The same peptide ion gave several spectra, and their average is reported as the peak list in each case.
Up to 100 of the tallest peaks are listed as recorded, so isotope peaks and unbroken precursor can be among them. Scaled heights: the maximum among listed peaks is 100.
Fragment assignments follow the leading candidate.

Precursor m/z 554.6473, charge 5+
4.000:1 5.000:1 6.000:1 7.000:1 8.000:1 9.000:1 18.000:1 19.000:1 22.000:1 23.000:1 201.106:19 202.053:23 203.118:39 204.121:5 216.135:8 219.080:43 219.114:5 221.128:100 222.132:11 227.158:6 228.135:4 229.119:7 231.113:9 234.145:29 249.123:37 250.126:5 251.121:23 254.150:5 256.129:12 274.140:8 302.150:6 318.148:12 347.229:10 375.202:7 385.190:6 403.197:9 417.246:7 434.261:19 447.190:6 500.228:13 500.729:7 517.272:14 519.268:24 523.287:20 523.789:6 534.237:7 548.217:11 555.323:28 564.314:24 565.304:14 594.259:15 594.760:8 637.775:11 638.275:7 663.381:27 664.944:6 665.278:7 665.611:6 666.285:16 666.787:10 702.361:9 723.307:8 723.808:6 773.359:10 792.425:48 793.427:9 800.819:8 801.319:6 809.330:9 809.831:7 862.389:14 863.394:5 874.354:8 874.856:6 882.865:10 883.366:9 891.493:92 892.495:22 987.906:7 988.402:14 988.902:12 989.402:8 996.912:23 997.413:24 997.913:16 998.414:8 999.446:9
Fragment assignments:
y2-H2O+ 216.135
y2+ 234.145
b3-H2O+ 256.129
b3+ 274.140
y3+ 347.229
b4-H2O+ 403.197
y4+ 434.261
y8++ 500.228
y8++ iso1 500.729
b5-H2O+ 534.237
internal PMFGD 548.217
y5+ 565.304
y10++ 594.259
y10++ iso1 594.760
y11++ 637.775
y11++ iso1 638.275
y18+++ 664.944
y18+++ iso1 665.278
y18+++ iso2 665.611
y12++ 666.285
y12++ iso1 666.787
y6+ 702.361
y13++ 723.307
y13++ iso1 723.808
y15-NH3++ 800.819
y15-NH3++ iso1 801.319
y15++ 809.330
y15++ iso1 809.831
y7+ 862.389
y7+ iso1 863.394
y16-NH3++ 874.354
y16-NH3++ iso1 874.856
y16++ 882.865
y16++ iso1 883.366
y18-H2O++ 987.906
y18-NH3++ 988.402
y18-NH3++ iso1 988.902
y18-NH3++ iso2 989.402
y18++ 996.912
y18++ iso1 997.413
y18++ iso2 997.913
y18++ iso3 998.414
y8+ 999.446
Best hit: TATFMPKPMFGDNGSGMHC[Carbamidomethyl]HMSLSK
Match confidence: secure, 99%
PTMs: carbamidomethylation on C19
Formula: C117H181N33O35S5
Theoretical neutral mass: 2768.2001 Da
Intensity explained: 39%
Bonds covered: 15 of 24
Species: Escherichia coli
Residues whose order the peaks leave open: T1-T3, F4-K7, P8-M9, G11-D12, G16-M17, S24-K25

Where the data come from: The sample derives from Escherichia coli. Fragmentation was carried out by HCD.